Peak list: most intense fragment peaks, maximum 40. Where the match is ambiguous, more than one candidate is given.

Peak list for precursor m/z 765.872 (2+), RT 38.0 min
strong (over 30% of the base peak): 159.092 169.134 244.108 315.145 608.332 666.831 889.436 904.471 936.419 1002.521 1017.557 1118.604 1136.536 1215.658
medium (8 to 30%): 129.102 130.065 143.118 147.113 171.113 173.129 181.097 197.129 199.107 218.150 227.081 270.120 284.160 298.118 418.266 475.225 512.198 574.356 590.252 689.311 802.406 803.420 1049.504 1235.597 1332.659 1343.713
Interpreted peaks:
475.225	y4
590.252	y5 +D
802.406	y7 +LV
889.436	y8 +S
1002.521	y9 +L
171.113	b2 +GL
512.198	b5-17
143.118	a2
Suggested sequence: GLDNELSLVDGQDR [0.99]
Mods: none
Theoretical neutral mass: 1529.7322 Da
Intensity explained: 18%
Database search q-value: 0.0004
Measured neutral mass: 1529.729 Da
Peptide ends: one end was not made by the enzyme
Residues the ladder does not order: G1-L2, D3-E5, L8-V9, G11-R14

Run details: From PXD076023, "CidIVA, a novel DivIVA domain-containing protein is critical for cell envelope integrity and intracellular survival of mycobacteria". Sample details: organism: Mycobacterium smegmatis; material: cell lysate immunoprecipitate; treatment: anti-FLAG pull-down; time: 12 h growth. Enzymatic digestion was performed using trypsin. Which instrument and fragmentation? orbitrap and HCD.